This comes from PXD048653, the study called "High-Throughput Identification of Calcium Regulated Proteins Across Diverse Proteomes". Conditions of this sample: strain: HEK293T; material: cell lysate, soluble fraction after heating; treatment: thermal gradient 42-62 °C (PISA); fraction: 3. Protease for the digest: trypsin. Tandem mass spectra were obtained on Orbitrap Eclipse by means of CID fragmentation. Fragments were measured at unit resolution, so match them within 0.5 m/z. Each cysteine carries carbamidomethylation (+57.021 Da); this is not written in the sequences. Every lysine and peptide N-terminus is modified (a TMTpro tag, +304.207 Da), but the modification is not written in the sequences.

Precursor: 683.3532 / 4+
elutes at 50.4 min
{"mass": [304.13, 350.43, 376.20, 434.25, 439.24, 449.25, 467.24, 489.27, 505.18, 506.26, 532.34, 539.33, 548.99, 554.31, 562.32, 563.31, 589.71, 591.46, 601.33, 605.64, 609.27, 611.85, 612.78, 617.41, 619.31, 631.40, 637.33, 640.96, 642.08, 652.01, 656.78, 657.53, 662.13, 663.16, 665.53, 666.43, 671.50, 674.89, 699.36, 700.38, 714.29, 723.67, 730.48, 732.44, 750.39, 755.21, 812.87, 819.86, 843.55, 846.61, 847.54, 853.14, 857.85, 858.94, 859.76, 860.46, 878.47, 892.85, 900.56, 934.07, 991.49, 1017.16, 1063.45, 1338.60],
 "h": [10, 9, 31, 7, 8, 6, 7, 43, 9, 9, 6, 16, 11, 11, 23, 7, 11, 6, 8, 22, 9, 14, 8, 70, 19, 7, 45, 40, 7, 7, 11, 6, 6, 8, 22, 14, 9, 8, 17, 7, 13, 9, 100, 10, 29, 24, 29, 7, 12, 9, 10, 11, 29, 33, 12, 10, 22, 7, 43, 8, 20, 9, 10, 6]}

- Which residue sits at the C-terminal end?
  That is arginine (R).

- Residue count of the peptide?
  A total of 18 residues.

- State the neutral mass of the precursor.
  2729.384 Da [(m/z − 1.00728) × 4].

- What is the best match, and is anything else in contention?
  SGKQSIAIDDCTFHQCVR (confidence 99%)

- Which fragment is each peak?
  y(3) 434.25
y(4) 562.32
y(5) 699.36
y(5)^2+ 350.43
y(6) 846.61
y(8)^2+ 554.31
y(9)^2+ 611.85
y(15)^3+ 617.41
b(2) 449.25
b(5)^2+ 548.99
b(6)^2+ 605.64
b(7)^2+ 640.96
b(9)^2+ 755.21
b(10)^2+ 812.87
b(11)^2+ 892.85
b(16)^3+ 819.86
b(12)-18^2+ 934.07
y(4) iso1 563.31
y(5) iso1 700.38

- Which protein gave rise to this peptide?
  AP-2 complex subunit mu (AP2M1, Q96CW1), residues 236 to 253.

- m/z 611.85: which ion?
  Peak at m/z 611.85, assigned y(9)^2+: the last 9 residues (DCTFHQCVR), charge 2+.

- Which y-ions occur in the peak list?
  y3, y4, y5, y6, y8, y9 and y15.